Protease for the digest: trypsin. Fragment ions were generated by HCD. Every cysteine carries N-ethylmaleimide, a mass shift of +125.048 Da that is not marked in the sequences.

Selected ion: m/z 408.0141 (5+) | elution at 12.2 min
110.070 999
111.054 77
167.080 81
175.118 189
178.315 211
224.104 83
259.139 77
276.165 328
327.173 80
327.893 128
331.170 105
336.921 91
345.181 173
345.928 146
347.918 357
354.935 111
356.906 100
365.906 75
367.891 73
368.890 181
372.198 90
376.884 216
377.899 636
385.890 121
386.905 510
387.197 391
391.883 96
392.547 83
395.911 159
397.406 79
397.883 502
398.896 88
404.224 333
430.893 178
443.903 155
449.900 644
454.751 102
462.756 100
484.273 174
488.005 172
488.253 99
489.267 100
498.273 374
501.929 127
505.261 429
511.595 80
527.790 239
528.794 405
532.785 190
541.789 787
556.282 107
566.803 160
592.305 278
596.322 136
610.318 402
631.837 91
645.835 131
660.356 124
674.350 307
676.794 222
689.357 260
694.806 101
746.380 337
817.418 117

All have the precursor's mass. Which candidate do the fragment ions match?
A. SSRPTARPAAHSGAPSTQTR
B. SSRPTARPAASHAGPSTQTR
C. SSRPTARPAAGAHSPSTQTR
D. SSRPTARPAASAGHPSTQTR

Answer: B

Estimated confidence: 0.99
Assigned peaks:
ion	m/z
y1	175.12
y2	276.17
y3	404.22
y5	592.31
y6	689.36
y6++	345.18
y7	746.38
y8	817.42
b3	331.17
b9++	462.76
b10++	498.27
b11++	541.79
b12++	610.32
b13++	645.84
b13+++	430.89
b14++	674.35
b14+++	449.90
y2-NH3	259.14
y3-NH3	387.20
b10-H2O++	489.27
b11-H2O++	532.79
Imm-H	110.07